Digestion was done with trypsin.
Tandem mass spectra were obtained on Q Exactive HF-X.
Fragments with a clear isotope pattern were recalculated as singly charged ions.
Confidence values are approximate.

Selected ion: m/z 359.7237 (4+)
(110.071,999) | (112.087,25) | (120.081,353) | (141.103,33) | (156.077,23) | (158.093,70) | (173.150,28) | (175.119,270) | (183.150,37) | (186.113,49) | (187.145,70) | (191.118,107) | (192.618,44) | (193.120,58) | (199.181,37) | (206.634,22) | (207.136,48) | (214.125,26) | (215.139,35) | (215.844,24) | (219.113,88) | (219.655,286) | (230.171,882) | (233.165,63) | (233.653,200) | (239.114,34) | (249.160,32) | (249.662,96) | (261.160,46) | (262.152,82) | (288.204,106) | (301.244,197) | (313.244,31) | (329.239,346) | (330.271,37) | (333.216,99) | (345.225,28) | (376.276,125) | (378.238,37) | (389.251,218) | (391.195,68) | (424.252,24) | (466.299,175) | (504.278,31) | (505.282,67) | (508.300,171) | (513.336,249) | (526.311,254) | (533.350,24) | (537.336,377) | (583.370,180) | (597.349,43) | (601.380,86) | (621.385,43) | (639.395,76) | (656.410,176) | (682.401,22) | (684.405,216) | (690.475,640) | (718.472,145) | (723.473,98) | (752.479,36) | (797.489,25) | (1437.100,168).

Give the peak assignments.
175.119,y1 +R
288.204,y2 +L
389.251,y3 +T
526.311,y4 +H
639.395,y5 +I
752.479,y6 +L
329.239,b1 +[+229.1629]-V
466.299,b2 +H
233.653,b2^2+
537.336,b3 +A
684.405,b4 +F
797.489,b5 +L
158.093,y1-17
508.300,y4-18
621.385,y5-18
301.244,a1
656.410,a4
187.145,int TL-28
191.118,int AF-28
215.139,int TL
219.113,int AF
233.165,int FL-28
239.114,int HT
261.160,int FL
110.071,imm. H
112.087,imm. R-17
120.081,imm. F
230.171,cleaved tag

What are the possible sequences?
[+229.1629]-VHAFLIHTLR
Match confidence: firm

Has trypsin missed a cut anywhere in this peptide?
No missed cleavages.